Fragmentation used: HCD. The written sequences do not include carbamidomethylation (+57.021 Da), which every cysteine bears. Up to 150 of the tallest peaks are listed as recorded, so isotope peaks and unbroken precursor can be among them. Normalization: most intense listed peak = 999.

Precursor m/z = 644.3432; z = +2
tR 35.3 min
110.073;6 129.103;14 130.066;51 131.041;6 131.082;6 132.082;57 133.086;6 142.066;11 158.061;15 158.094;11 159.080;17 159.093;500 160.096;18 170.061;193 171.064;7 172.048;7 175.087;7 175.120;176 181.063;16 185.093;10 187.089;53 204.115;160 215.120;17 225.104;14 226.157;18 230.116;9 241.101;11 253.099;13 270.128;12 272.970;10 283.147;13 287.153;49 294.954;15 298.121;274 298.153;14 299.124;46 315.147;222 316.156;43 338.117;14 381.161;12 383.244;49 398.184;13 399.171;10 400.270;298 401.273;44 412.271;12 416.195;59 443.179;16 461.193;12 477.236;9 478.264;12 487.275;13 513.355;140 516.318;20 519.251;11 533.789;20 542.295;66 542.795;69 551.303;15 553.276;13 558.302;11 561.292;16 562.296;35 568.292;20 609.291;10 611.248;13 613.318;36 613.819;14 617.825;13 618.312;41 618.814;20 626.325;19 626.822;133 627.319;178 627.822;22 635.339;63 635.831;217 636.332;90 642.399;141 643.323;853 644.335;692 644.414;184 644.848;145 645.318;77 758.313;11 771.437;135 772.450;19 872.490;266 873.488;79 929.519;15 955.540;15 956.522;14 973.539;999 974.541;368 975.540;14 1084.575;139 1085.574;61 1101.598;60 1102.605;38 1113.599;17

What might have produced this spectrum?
{"WQTTEEIPKR": "99%"}

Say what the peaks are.
158.094 y1-NH3, 159.093 imm. W, 160.096 imm. W isotope, 175.120 y1, 226.157 int. PK, 230.116 int. QT, 287.153 a2, 298.121 b2-NH3, 299.124 b2-NH3 isotope, 315.147 b2, 383.244 y3-NH3, 398.184 b3-H2O, 399.171 b3-NH3, 400.270 y3, 401.273 y3 isotope, 416.195 b3, 461.193 int. TTEE, 478.264 y8-H2O++, 487.275 y8++, 513.355 y4, 542.295 y9-H2O++, 542.795 y9-NH3++, 551.303 y9++, 635.339 p-H2O++, 635.831 p-NH3++, 636.332 p-NH3++ isotope, 642.399 y5, 771.437 y6, 872.490 y7, 873.488 y7 isotope, 973.539 y8, 974.541 y8 isotope, 975.540 y8 2nd isotope, 1084.575 y9-NH3, 1085.574 y9-NH3 isotope, 1101.598 y9, 1102.605 y9 isotope